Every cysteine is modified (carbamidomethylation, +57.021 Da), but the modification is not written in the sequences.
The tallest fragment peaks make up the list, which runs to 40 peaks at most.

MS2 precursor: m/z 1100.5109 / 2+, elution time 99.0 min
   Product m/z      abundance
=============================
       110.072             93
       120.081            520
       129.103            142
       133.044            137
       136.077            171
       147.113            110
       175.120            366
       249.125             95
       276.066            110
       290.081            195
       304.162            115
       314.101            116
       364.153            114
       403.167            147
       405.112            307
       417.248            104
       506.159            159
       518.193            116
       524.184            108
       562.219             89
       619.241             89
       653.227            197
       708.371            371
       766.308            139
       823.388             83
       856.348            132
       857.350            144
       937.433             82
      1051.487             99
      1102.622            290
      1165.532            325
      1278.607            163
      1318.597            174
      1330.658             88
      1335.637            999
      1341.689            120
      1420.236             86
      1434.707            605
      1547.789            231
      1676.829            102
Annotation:
m/z 175.120: y1
m/z 304.162: y2
m/z 417.248: y3
m/z 708.371: y5
m/z 937.433: y7
m/z 1051.487: y8
m/z 1165.532: y9
m/z 1278.607: y10
m/z 1335.637: y11
m/z 1434.707: y12
m/z 1547.789: y13
m/z 1676.829: y14
m/z 249.125: b2
m/z 364.153: b3
m/z 524.184: b4
m/z 653.227: b5
m/z 766.308: b6
m/z 1318.597: y11-NH3
m/z 276.066: int. DC
m/z 290.081: int. CE
m/z 403.167: int. CEI
m/z 405.112: int. DCE
m/z 506.159: int. TDCE
m/z 518.193: int. DCEI
m/z 120.081: immonium F
m/z 133.044: immonium C(cam)
m/z 136.077: immonium Y
ID: FTDCEIVGLNNNDYQIER (0.99)
Modifications: only the fixed ones; Elemental formula: C93H142N26O34S; Mass error: +7.7 ppm; Source protein: Sterol 24-C-methyltransferase (ERG6, O74198); Position in protein: 143-160; Species: Candida albicans; Order taken from the database: F1-T2, N12-D13, Y14-Q15

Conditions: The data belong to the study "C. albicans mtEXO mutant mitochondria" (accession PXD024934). Material from Candida albicans was analysed. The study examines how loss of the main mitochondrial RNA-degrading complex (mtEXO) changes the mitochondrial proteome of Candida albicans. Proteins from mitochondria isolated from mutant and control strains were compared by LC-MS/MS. Experimental condition: material: isolated mitochondria; extract: FASP trypsin digest. Proteolysis was carried out with trypsin. Which instrument and fragmentation? LTQ Orbitrap Elite and HCD.